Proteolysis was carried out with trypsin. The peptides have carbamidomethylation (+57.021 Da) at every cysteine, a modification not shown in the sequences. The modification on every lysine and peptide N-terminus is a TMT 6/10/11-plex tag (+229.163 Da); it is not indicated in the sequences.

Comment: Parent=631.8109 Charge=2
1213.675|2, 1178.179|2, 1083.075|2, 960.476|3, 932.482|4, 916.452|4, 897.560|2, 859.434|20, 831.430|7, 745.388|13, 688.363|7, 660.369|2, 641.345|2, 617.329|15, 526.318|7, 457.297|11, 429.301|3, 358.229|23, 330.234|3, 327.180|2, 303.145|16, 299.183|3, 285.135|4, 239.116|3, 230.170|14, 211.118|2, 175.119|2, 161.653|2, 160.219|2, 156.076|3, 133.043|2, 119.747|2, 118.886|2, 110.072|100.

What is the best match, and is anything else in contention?
QVCAGNTHF
Match confidence: very strong, 99%
Lower-ranked matches: none

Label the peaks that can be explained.
110.07	immonium H
133.04	immonium C(cam)
211.12	int TH-CO
230.17	whole tag
239.12	int TH
285.14	y2-H2O
303.15	y2
330.23	a1
358.23	b1
429.30	a2
457.30	b2
617.33	b3
660.37	a4
688.36	b4
745.39	b5
831.43	a6
859.43	b6
932.48	a7
960.48	b7